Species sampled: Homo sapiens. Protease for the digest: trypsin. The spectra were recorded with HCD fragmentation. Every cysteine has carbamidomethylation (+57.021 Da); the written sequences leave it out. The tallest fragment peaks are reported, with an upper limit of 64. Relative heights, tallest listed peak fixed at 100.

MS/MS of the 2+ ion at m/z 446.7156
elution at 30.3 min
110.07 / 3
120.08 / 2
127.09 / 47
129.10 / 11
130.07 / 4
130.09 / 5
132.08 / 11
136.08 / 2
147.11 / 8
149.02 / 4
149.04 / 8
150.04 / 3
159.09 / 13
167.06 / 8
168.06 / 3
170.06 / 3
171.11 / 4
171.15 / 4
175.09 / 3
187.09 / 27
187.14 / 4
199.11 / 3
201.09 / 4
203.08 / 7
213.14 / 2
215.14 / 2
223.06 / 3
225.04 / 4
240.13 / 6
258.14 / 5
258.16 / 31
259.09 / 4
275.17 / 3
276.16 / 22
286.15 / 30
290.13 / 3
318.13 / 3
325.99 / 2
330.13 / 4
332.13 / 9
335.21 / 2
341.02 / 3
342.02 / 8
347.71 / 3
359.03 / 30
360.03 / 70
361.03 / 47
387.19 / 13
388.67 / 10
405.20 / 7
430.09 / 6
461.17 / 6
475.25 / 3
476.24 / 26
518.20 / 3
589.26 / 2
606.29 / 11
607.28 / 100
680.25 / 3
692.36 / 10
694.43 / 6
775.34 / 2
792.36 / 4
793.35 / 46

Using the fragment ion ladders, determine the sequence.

Neutral mass 891.417 Da (precursor m/z 446.7156, 2+).

Series: y; read from: C-terminus; start: water plus a proton (19.018):
y1 147.11: +128.09 = K
y2 276.16: +129.05 = perhaps E
y3 405.20: +129.04 = E
y4 476.24: +71.04 = A
y5 607.28: +131.04 = M
y6 793.35: +186.07 = W
Last y ion to MH+: 99.07 = V

Reading, N- to C-terminus: VWMAE[129.05 Da]K (unresolved stretches are given as masses).

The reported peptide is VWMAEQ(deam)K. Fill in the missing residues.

The gap of 129.05 is Q(deam), calculated 129.043.
Whole peptide: calculated 891.416 Da, measured 891.417.

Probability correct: 99%
Peak assignments:
147.11,y(1)
276.16,y(2)
405.20,y(3)
476.24,y(4)
607.28,y(5)
793.35,y(6)
286.15,b(2)
129.10,y(1)-H2O
130.09,y(1)-NH3
387.19,y(3)-H2O
589.26,y(5)-H2O
775.34,y(6)-H2O
388.67,y(6)-NH3^2+
175.09,int. MA-CO
201.09,int. AE
203.08,int. MA
259.09,int. EQ(deam)
290.13,int. WM-CO
318.13,int. WM
330.13,int. AEQ(deam)
332.13,int. MAE
461.17,int. MAEQ(deam)
518.20,int. WMAE
159.09,imm(W)